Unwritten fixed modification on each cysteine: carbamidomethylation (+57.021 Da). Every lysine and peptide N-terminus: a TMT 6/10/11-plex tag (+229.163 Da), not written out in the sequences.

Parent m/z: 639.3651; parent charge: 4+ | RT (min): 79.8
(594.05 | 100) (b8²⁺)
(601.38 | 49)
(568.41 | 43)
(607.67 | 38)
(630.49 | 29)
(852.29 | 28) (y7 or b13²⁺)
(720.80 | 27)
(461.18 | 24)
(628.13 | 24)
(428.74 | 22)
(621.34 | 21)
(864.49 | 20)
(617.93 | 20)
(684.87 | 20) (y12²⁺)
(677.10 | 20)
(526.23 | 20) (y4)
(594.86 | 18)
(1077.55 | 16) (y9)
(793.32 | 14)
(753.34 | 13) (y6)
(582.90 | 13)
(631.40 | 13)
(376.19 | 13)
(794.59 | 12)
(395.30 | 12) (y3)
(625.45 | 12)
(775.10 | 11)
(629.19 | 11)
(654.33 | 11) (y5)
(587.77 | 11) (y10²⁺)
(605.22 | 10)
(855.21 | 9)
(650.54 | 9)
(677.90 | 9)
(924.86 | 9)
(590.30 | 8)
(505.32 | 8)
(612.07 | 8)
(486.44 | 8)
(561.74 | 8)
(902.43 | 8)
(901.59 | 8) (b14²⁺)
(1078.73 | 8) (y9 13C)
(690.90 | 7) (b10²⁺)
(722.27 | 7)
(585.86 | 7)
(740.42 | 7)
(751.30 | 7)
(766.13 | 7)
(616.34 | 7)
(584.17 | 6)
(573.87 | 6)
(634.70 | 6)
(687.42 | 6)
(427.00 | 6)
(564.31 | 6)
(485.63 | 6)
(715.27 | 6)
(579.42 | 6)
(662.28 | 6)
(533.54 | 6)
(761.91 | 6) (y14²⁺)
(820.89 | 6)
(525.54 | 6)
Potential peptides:
1. KPPGPPPGPPPPQVVQMYGR - high, 99%
Chemical formula: C113[13C]8H190N28[15N]2O28S
Theoretical neutral mass: 2553.4296 Da
Matched intensity: 28%
Cleavages seen: 8 of 19
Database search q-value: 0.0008
Protein: WW domain-binding protein 11 (WBP11, Q9Y2W2)
Taxon: Homo sapiens
Precursor neutral mass: 2553.431 Da

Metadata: This one is from Homo sapiens. Conditions of this sample: fraction: 17. Digestion was done with trypsin. Instrument: Orbitrap Fusion Lumos; fragmentation: CID. Expect fragment mass errors of up to 0.5 m/z.